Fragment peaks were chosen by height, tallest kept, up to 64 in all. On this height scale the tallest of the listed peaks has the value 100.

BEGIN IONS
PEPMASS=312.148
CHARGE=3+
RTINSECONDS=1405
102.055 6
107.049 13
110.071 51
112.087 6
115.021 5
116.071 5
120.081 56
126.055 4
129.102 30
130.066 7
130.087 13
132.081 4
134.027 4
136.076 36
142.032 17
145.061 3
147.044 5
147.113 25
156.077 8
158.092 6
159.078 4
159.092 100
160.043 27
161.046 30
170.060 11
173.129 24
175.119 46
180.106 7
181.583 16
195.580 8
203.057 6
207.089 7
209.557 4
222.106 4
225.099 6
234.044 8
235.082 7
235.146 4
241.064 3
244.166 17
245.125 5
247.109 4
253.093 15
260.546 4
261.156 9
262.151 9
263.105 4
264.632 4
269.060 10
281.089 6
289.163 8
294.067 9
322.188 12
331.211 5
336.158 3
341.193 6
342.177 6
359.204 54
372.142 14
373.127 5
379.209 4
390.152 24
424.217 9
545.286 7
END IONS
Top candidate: HN(+0.98)HWPSR
ID confidence: almost certain
PTMs: deamidation on N2 | Molecular formula: C41H55N15O11 | Backbone bonds with an ion: 5 of 6 | Protein match: Heat shock protein 20.8 (Hsp20.8A, Q9GN07) | Taxon: Bombyx mori | Measured neutral mass: 933.422 Da | Order not shown by the fragments: H1-N2
Ion assignments: 110.07 = Imm-H, 112.09 = Imm-R-17, 158.09 = y1-17, 159.09 = Imm-W, 175.12 = y1, 180.11 = y3^2, 195.58 = b3^2, 225.10 = a2, 235.08 = b2-18, 245.13 = y2-17, 253.09 = b2, 262.15 = y2, 264.63 = y4-17^2, 341.19 = y3-18, 342.18 = y3-17, 359.20 = y3, 372.14 = b3-18, 373.13 = b3-17, 390.15 = b3, 545.29 = y4

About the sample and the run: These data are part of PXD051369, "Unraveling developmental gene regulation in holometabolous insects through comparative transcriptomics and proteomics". The sample derives from Bombyx mori. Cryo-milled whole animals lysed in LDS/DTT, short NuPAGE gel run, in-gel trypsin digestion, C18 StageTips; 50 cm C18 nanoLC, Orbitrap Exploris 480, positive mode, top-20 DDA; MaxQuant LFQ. Recorded for this sample: material: whole animal; time: pupa, day 3 post-pupation; stage: pupa. Digestion was done with trypsin. Acquisition: HCD on Orbitrap Exploris 480.